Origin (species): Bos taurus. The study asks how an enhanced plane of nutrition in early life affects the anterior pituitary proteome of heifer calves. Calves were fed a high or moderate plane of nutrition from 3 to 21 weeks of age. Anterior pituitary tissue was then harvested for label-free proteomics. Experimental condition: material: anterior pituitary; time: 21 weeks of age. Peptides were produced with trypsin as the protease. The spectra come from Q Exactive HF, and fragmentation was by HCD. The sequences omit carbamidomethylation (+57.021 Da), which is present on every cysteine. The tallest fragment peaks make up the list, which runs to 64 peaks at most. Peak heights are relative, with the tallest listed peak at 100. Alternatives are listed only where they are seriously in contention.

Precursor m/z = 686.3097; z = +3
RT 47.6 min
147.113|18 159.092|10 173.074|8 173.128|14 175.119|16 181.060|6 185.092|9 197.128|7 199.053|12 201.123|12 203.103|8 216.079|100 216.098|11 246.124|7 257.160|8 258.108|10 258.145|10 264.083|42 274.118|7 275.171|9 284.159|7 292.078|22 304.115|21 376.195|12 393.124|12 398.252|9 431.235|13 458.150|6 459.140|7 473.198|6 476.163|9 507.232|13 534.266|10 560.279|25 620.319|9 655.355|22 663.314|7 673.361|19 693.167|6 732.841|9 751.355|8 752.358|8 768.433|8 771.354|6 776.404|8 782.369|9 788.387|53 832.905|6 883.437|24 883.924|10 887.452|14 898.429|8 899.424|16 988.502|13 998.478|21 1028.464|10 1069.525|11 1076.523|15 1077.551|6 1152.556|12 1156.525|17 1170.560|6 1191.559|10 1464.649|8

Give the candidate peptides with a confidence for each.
{"CMTTVSWDGDKLECVQK": 0.99}

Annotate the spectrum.
147.113 -> y1 | 159.092 -> immonium W | 257.160 -> y2-H2O | 258.145 -> y2-NH3 | 264.083 -> a2 | 275.171 -> y2 | 292.078 -> b2 | 393.124 -> b3 | 476.163 -> b4-H2O | 534.266 -> y4 | 663.314 -> y5 | 732.841 -> y12++ | 776.404 -> y6 | 782.369 -> y13++ | 832.905 -> y14++ | 883.437 -> y15++ | 887.452 -> y7-NH3 | 1076.523 -> y9 | 1191.559 -> y10
Another precursor seems to contribute: RLQQELDDATVDLEQQR/3 at m/z 686.35, with 175.119 -> y1 | 398.252 -> b3 | 431.235 -> y3 | 560.279 -> y4 | 655.355 -> b5 | 673.361 -> y5 | 768.433 -> b6 | 788.387 -> y6 | 988.502 -> y8 | 1069.525 -> b9